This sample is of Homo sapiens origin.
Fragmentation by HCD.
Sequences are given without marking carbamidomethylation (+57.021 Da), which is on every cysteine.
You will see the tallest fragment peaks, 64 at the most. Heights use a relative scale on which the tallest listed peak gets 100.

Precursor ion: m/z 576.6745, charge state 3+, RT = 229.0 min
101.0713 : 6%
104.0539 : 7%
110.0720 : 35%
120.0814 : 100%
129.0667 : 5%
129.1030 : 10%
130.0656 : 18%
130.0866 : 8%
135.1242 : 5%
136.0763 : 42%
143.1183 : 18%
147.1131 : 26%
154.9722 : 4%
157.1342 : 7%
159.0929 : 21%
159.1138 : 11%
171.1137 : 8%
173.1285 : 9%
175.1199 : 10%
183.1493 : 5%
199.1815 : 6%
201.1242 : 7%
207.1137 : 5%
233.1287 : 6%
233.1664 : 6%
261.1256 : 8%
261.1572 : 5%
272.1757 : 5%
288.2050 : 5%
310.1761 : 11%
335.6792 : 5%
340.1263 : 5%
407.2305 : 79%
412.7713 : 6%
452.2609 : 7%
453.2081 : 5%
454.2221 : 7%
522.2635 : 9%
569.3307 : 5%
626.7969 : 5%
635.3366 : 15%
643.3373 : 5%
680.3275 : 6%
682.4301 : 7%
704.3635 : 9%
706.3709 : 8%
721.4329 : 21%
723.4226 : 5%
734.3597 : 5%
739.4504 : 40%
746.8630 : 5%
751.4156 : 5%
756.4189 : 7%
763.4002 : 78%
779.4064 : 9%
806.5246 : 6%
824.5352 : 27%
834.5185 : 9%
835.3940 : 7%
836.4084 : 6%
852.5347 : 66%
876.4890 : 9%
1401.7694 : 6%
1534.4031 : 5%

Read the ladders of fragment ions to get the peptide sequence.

Precursor neutral mass is 1727.002 Da (m/z 576.6745, charge state 3+).

Series: y; read from: C-terminus; start: water plus a proton (19.018):
y1 147.1131: +128.0953 = K
y2 310.1761: +163.0630 = Y
y3 407.2305: +97.0544 = P
y4 522.2635: +115.0330 = D
y5 635.3366: +113.0731 = L/I
y6 706.3709: +71.0343 = A
y7 763.4002: +57.0293 = G
y8 876.4890: +113.0888 = L/I
MH+ minus the last y ion: 851.52 = a gap, not read here

Stepping through the b ions from the N-terminus, beginning from a proton (1.007):
b? 569.3307: +568.3234 = a gap, not read here
b? 682.4301: +113.0994 = L/I
b? 739.4504: +57.0203 = G
b? 852.5347: +113.0843 = L/I

Result: <gap 568.3234>LGLLGALDPYK, incomplete where a mass is shown. L = Leu or Ile.

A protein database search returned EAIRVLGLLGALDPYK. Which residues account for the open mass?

- EAIRV: calculated 568.333, observed 568.3234
The peptide's calculated mass is 1726.998 Da.

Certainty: 99%
Marked peaks:
mz,ion
147.1131,y1+ +K
310.1761,y2+ +Y
407.2305,y3+ +P
522.2635,y4+ +D
635.3366,y5+ +L
706.3709,y6+ +A
763.4002,y7+ +G
876.4890,y8+ +L
569.3307,b5+
682.4301,b6+ +L
739.4504,b7+ +G
852.5347,b8+ +L
129.1030,y1-H2O+
130.0866,y1-NH3+
452.2609,b4-H2O+
721.4329,b7-H2O+
834.5185,b8-H2O+
824.5352,a8+
101.0713,int. GA-CO
129.0667,int. GA
143.1183,int. LG-CO
171.1137,int. LG
233.1287,int. PY-CO
261.1256,int. PY
136.0763,imm. Y